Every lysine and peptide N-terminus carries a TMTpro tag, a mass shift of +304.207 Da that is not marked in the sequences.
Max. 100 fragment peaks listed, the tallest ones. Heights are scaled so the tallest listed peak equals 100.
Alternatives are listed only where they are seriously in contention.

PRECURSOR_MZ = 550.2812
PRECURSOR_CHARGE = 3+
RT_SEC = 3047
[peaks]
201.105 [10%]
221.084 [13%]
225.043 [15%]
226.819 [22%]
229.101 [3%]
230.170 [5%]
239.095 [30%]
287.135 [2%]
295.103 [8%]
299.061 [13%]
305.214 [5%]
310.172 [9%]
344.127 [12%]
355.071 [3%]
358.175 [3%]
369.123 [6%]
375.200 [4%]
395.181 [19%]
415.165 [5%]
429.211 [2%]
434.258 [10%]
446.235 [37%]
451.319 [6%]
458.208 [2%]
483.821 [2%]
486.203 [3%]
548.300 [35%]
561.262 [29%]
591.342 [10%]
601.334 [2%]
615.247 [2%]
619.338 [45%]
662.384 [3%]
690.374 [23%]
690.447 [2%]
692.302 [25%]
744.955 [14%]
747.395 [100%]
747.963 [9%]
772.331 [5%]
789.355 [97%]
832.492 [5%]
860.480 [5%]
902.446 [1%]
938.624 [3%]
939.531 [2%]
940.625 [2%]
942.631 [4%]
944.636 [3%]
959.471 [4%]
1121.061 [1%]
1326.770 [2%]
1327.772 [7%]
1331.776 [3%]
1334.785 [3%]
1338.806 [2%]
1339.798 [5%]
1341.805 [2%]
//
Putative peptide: ENAAGIPMDAAER
Confidence in the match: 99%
Other possibilities: none
Mods: only the fixed ones
Elemental formula: C62[13C]7H114N18[15N]2O24S
Calculated mass: 1647.8211 Da
Explained intensity: 72%
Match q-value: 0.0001
Precursor neutral mass: 1647.822 Da
Residues whose order the peaks leave open: A11-R13
Fragment annotation: [(375.200, "y3"), (446.235, "y4"), (561.262, "y5"), (692.302, "y6"), (789.355, "y7"), (395.181, "y7(2+)"), (902.446, "y8"), (959.471, "y9"), (434.258, "b1"), (548.300, "b2"), (619.338, "b3"), (690.374, "b4"), (747.395, "b5"), (860.480, "b6"), (287.135, "y2-NH3"), (358.175, "y3-NH3"), (429.211, "y4-NH3"), (772.331, "y7-NH3"), (601.334, "b3-H2O"), (939.531, "b7-H2O"), (591.342, "a3"), (662.384, "a4"), (201.105, "int(PM-CO)"), (229.101, "int(PM)"), (344.127, "int(PMD)"), (415.165, "int(PMDA)"), (486.203, "int(PMDAA)"), (615.247, "int(PMDAAE)"), (305.214, "cleaved tag")]

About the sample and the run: Proteins were subjected to digestion with trypsin. Instrument for these spectra: Orbitrap Fusion Lumos.